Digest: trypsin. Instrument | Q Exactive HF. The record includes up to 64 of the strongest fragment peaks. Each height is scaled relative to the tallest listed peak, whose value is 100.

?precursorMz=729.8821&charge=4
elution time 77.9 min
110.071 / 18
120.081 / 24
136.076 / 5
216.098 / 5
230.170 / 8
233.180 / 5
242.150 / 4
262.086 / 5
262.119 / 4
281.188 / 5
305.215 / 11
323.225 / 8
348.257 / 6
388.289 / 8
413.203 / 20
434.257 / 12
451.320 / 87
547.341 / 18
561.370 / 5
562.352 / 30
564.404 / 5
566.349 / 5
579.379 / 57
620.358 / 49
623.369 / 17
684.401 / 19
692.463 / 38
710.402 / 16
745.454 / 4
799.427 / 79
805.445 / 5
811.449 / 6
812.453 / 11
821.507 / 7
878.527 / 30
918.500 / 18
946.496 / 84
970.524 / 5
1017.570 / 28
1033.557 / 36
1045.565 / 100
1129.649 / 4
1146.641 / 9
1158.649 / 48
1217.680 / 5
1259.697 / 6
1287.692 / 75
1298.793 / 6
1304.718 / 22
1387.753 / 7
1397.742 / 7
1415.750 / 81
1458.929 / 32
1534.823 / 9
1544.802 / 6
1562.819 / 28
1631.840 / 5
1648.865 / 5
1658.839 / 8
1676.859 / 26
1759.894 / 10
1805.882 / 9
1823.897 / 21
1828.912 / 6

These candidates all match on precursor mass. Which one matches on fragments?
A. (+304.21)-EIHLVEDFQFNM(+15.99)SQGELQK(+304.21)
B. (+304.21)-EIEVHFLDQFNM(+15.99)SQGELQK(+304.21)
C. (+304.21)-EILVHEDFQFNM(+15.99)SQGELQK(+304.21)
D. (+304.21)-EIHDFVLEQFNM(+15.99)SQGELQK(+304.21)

Answer: D, (+304.21)-EIHDFVLEQFNM(+15.99)SQGELQK(+304.21).

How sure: confident
Fragment matches:
ion	m/z
immonium H	110.071
immonium F	120.081
internal SQ	216.098
internal LQ	242.150
internal NM(+15.99)	262.086
internal FN	262.119
tag ion	305.215
b1	434.257
y1	451.320
b2	547.341
y2-H2O	561.370
y2-NH3	562.352
y2	579.379
b3	684.401
y3	692.463
b4	799.427
y4	821.507
y5	878.527
a5	918.500
b5	946.496
a6	1017.570
b6	1045.565
b7	1158.649
a8	1259.697
b8	1287.692
a9	1387.753
b9-H2O	1397.742
b9	1415.750
a10	1534.823
b10-H2O	1544.802
b10	1562.819
a11	1648.865
b11-H2O	1658.839
b11	1676.859
b12-CH4SO	1759.894
b12-H2O	1805.882
b12	1823.897